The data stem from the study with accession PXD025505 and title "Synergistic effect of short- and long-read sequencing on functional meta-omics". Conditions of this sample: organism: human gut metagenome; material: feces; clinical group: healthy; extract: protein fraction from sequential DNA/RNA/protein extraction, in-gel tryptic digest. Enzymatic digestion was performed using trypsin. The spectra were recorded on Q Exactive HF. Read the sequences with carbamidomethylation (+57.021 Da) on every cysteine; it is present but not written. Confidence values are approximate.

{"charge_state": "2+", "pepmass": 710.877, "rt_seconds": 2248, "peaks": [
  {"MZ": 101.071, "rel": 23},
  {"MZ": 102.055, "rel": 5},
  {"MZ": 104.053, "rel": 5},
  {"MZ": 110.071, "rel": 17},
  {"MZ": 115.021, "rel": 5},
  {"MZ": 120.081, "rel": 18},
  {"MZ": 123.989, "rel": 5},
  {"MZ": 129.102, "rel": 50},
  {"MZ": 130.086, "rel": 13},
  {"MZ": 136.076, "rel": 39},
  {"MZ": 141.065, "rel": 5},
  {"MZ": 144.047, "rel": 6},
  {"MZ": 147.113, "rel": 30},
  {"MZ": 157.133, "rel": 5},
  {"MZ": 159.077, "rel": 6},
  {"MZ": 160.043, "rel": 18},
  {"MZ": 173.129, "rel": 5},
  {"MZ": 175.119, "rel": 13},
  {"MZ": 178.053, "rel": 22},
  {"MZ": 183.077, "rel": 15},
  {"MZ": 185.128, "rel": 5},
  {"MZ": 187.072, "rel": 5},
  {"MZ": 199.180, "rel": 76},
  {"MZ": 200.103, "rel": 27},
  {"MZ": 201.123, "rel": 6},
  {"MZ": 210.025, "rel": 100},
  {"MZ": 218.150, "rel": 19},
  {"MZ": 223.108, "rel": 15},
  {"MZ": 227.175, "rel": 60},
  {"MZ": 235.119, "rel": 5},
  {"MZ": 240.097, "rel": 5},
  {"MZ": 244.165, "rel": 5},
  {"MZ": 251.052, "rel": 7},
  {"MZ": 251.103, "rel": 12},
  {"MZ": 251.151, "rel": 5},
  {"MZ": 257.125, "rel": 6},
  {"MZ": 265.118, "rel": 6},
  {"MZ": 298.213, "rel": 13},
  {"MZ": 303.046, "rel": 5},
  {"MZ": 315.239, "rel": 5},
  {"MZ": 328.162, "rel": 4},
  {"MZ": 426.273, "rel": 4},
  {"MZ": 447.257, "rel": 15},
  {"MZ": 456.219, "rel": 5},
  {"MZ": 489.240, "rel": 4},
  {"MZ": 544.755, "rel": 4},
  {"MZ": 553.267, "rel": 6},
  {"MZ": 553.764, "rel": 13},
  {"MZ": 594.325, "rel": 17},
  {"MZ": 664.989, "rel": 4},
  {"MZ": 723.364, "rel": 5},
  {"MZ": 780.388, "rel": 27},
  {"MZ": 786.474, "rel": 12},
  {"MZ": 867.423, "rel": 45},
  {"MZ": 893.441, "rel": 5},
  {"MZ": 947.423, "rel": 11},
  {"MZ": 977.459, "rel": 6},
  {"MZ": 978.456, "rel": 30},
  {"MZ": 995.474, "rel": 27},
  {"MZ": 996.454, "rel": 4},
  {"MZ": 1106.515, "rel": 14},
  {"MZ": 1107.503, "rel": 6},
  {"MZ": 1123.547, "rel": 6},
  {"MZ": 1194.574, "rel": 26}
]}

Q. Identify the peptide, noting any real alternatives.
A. LLAQQSGEFTQAK (confidence 99%)

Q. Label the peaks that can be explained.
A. 147.113 = y1, 218.150 = y2, 447.257 = y4, 594.325 = y5, 723.364 = y6, 780.388 = y7, 867.423 = y8, 995.474 = y9, 1123.547 = y10, 1194.574 = y11, 227.175 = b2, 298.213 = b3, 426.273 = b4, 129.102 = y1-H2O, 130.086 = y1-NH3, 201.123 = y2-NH3, 977.459 = y9-H2O, 978.456 = y9-NH3, 489.240 = y9-H2O 2+, 1106.515 = y10-NH3, 553.267 = y10-H2O 2+, 553.764 = y10-NH3 2+, 199.180 = a2, 157.133 = int. LA-CO, 159.077 = int. GE-CO, 185.128 = int. LA, 187.072 = int. GE, 200.103 = int. AQ, 257.125 = int. QQ, 328.162 = int. AQQ, 101.071 = imm(Q), 102.055 = imm(E), 120.081 = imm(F)

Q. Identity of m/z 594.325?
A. The peak at m/z 594.325 is the ion y5, which here means the last 5 residues (FTQAK), charge 1+.